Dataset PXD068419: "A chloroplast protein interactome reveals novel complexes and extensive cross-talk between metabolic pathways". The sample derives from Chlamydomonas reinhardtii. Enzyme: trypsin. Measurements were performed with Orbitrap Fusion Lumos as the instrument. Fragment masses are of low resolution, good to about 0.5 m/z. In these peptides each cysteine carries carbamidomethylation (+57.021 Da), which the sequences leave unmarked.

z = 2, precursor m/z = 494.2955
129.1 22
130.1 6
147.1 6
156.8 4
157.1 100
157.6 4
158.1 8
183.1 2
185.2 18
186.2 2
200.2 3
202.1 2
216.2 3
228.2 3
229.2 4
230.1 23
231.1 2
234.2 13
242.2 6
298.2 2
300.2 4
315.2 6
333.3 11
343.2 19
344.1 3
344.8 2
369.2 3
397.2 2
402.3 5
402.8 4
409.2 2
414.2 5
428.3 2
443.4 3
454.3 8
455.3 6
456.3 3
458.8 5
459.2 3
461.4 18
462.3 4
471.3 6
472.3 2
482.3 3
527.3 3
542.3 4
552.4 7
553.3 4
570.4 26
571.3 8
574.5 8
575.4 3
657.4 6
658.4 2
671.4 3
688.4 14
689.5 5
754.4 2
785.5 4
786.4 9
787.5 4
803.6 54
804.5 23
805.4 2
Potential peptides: {"AIDNIKVSK": "99%"}
Modified residues: none
Precursor mass error: +0.4 ppm
Explained intensity: 63%
Bonds covered: 7 of 8
Observed mass: 986.576 Da
Ion assignments:
129.1 22 y1-H2O
130.1 6 ?
147.1 6 y1
156.8 4 ?
157.1 100 a2
157.6 4 ?
158.1 8 ?
183.1 2 ?
185.2 18 b2
186.2 2 ?
200.2 3 ?
202.1 2 ?
216.2 3 y2-H2O
228.2 3 ?
229.2 4 ?
230.1 23 ?
231.1 2 ?
234.2 13 y2
242.2 6 ?
298.2 2 ?
300.2 4 b3
315.2 6 y3-H2O
333.3 11 y3
343.2 19 ?
344.1 3 ?
344.8 2 ?
369.2 3 ?
397.2 2 b4-NH3
402.3 5 ?
402.8 4 ?
409.2 2 ?
414.2 5 b4
428.3 2 ?
443.4 3 y4-H2O
454.3 8 ?
455.3 6 ?
456.3 3 ?
458.8 5 ?
459.2 3 ?
461.4 18 y4
462.3 4 y4 iso1
471.3 6 ?
472.3 2 ?
482.3 3 ?
527.3 3 b5
542.3 4 ?
552.4 7 ?
553.3 4 ?
570.4 26 ?
571.3 8 ?
574.5 8 y5
575.4 3 y5 iso1
657.4 6 ?
658.4 2 ?
671.4 3 y6-NH3
688.4 14 y6
689.5 5 y6 iso1
754.4 2 b7
785.5 4 y7-H2O
786.4 9 y7-NH3
787.5 4 y7-NH3 iso1
803.6 54 y7
804.5 23 y7 iso1
805.4 2 ?